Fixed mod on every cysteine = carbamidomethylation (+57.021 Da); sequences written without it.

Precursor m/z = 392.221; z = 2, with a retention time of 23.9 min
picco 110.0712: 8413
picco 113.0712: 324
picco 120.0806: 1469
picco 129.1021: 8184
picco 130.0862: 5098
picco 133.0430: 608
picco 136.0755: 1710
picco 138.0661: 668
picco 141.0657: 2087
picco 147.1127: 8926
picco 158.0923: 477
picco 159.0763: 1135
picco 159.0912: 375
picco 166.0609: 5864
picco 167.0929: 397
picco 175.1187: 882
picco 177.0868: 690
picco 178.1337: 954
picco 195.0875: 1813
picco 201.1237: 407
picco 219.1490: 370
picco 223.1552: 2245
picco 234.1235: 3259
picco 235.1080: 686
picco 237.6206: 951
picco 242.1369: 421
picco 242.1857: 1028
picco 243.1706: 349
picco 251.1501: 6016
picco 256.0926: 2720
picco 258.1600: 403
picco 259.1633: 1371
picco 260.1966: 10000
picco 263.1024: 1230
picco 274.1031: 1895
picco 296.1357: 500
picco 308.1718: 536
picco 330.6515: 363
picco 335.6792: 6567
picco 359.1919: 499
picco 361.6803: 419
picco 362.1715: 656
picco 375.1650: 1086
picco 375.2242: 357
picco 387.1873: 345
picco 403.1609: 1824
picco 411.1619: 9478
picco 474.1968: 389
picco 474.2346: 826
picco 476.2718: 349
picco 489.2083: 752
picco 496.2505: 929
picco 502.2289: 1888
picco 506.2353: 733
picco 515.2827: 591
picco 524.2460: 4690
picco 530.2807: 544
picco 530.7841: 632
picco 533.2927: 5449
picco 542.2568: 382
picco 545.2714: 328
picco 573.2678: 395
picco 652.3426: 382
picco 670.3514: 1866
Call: IHGTDLK
Probability correct: 99%
Mods: none; Explained intensity: 73%; From protein: Sodium/potassium-transporting ATPase subunit alpha (ATP1A3, F1MR06); Species: Bos taurus; Termini: one end was not made by the enzyme; Order not shown by the fragments: none
Assigned peaks:
110.0712 immonium H
129.1021 y1-H2O
130.0862 y1-NH3
141.0657 GT-H2O internal
147.1127 y1
159.0763 GT internal
167.0929 HG-CO internal
195.0875 HG internal
223.1552 a2
242.1857 y2-H2O
243.1706 y2-NH3
251.1501 b2
256.0926 GTD-H2O internal
260.1966 y2
274.1031 GTD internal
296.1357 HGT internal
308.1718 b3
335.6792 y6++
375.2242 y3
387.1873 GTDL internal
411.1619 HGTD internal
476.2718 y4
496.2505 a5
506.2353 b5-H2O
515.2827 y5-H2O
524.2460 b5
533.2927 y5
652.3426 y6-H2O
670.3514 y6

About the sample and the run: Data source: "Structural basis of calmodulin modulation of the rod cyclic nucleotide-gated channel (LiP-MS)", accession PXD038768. This one is from Bos taurus. The sample: material: rod outer segment membranes. The sample was digested using trypsin. For these measurements the instrument was Orbitrap Exploris 480 and fragmentation was done by HCD.